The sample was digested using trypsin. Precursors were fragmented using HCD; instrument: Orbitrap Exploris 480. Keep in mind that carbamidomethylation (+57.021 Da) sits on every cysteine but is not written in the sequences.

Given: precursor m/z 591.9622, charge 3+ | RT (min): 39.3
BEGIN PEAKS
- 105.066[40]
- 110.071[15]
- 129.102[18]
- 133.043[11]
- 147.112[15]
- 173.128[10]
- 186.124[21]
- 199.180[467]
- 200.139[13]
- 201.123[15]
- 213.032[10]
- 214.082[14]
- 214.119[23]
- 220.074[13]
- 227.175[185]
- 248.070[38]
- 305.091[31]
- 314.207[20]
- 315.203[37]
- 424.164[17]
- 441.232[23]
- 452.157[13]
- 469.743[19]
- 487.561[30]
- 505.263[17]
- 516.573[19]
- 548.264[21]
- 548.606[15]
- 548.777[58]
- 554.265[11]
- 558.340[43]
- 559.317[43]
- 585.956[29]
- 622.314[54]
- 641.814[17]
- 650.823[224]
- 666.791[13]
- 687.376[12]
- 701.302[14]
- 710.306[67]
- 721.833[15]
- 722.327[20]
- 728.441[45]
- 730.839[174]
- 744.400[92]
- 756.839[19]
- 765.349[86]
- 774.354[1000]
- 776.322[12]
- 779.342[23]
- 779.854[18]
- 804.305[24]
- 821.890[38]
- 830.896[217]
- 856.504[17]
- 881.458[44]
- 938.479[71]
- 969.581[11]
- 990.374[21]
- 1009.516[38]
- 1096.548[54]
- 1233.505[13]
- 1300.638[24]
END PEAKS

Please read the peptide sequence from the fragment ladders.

Precursor (3+) at m/z 591.9622: neutral mass 1772.865 Da.

For the y series, read from the C-terminus and start from water plus a proton (19.018):
y1 147.112: +128.094 = K
y3 315.203: +168.091 = possibly A + P (order not shown)
y5 558.340: +243.137 = possibly D + K, or R + S (order not shown)
y6 687.376: +129.036 = E
y7 744.400: +57.024 = G
y8 881.458: +137.058 = H
y9 938.479: +57.021 = G
y10 1009.516: +71.037 = A
y11 1096.548: +87.032 = S
y13 1300.638: +204.090 = possibly F + G (order not shown)
Whole peptide (MH+) minus the last y ion: 473.23 = a gap, not read here

b ladder as read from the N-terminus, with a proton (1.007) as the base:
b2 227.175: +226.168 = possibly L/I + L/I
b3 314.207: +87.032 = S

The complement of y 1300.638 lies 160.03 from b 314.207: C(+57.02)

These singly charged ions give only part of the sequence: [226.168 Da]SC[204.090 Da]SAGHGE[243.137 Da][168.091 Da]K.

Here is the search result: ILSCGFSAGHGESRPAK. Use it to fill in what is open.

226.168: IL, 226.168 by calculation
204.090: GF, 204.090 by calculation
243.137: SR, 243.133 by calculation
168.091: PA, 168.090 by calculation
Its calculated mass is 1772.863 Da, and the precursor gives 1772.865.

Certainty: firm
Assignments: 774.354 (y15²⁺), 199.180 (a2), 650.823 (y13²⁺), 830.896 (y16²⁺), 227.175 (b2), 730.839 (y14²⁺), 744.400 (y7), 938.479 (y9), 548.777 (y11²⁺), 1096.548 (y11), 622.314 (y12²⁺), 881.458 (y8), 558.340 (y5), 1009.516 (y10), 821.890 (y16-H2O²⁺), 248.070 (int. SC), 315.203 (y3), 305.091 (int. SCG), 487.561 (y14³⁺), 585.956 (prec-H2O³⁺), 1300.638 (y13), 441.232 (y8²⁺), 722.327 (y14-NH3²⁺), 314.207 (b3), 516.573 (y15³⁺), 469.743 (y9²⁺), 129.102 (y1-H2O), 641.814 (y13-H2O²⁺), 505.263 (y10²⁺), 201.123 (y2-NH3), 147.112 (y1), 110.071 (Imm-H), 721.833 (b14-NH3²⁺), 200.139 (y2-H2O), 452.157 (int. SCGF), 220.074 (int. SC-CO), 687.376 (y6), 133.043 (Imm-C(cam)), 554.265 (y16³⁺)